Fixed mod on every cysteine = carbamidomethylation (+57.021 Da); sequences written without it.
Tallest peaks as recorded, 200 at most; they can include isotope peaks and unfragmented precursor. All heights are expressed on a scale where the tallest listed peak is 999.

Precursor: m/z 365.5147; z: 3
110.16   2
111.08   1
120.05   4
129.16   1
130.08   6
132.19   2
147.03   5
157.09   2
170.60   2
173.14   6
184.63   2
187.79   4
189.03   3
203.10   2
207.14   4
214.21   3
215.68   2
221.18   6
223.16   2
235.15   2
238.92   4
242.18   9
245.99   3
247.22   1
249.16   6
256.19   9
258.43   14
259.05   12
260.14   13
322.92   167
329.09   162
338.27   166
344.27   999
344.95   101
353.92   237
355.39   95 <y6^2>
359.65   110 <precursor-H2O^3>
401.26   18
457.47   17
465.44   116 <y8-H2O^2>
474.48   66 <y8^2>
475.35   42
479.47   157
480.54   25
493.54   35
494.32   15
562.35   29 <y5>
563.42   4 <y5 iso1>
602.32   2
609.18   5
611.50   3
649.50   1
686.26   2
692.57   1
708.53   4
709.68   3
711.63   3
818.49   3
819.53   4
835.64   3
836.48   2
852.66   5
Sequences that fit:
  M[Oxidation]THFSTNLK | 0.90
Mods: oxidation on M1
Theoretical neutral mass: 1093.5226 Da
Mass error: -0.3 ppm
Backbone bonds with an ion: 3 of 8
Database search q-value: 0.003
Neutral mass: 1093.522 Da
Residues the ladder does not order: T2-H3, S5-K9

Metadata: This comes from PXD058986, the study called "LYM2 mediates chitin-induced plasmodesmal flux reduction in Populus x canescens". The sample originates from Populus tremula x Populus alba. Sample details: strain: INRA 717-1B4; material: leaf; extract: chitin bead affinity pull-down, SDS-PAGE gel slice in-gel tryptic digest. Peptides were generated by digestion with trypsin. The data come from LTQ Orbitrap Velos. Low-resolution MS/MS; allow 0.5 m/z on fragment masses.